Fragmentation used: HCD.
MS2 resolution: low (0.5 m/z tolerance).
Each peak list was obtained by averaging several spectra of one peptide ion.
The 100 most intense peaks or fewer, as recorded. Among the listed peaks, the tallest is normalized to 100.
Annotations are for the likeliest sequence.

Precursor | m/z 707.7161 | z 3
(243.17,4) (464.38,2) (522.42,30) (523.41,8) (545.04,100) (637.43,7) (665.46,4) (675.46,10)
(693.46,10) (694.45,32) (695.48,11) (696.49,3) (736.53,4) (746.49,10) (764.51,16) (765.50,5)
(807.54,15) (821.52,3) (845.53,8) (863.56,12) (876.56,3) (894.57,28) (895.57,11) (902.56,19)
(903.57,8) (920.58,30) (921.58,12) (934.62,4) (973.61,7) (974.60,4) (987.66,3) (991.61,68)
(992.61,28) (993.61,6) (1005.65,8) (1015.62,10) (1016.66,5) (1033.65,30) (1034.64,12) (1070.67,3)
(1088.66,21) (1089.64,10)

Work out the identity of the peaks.
522.42 -> y(4); 637.43 -> y(5); 694.45 -> y(6); 807.54 -> y(7); 894.57 -> y(8); 991.61 -> y(9); 1088.66 -> y(10); 545.04 -> y(10)^2; 243.17 -> b(2); 693.46 -> b(6); 764.51 -> b(7); 863.56 -> b(8); 920.58 -> b(9); 1033.65 -> b(10); 876.56 -> y(8)-H2O; 973.61 -> y(9)-H2O; 1070.67 -> y(10)-H2O; 987.66 -> y(19)-H2O^2; 675.46 -> b(6)-H2O; 746.49 -> b(7)-H2O; 845.53 -> b(8)-H2O; 902.56 -> b(9)-H2O; 1015.62 -> b(10)-H2O; 665.46 -> a(6); 736.53 -> a(7); 523.41 -> y(4) 13C; 695.48 -> y(6) 13C; 765.50 -> b(7) 13C; 895.57 -> y(8) 13C; 903.57 -> b(9)-H2O 13C; 921.58 -> b(9) 13C; 992.61 -> y(9) 13C; 1016.66 -> b(10)-H2O 13C; 1034.64 -> b(10) 13C; 1089.64 -> y(10) 13C

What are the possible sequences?
ELVDVHAVGLPPSLGDAYLR
Confidence in the match: high
Other contenders: none found

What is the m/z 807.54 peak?
Ion y(7) is the peak at m/z 807.54: the last 7 residues (LGDAYLR), charge 1+.

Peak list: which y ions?
y4, y5, y6, y7, y8, y9 and y10.

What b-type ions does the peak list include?
b2, b6, b7, b8, b9 and b10.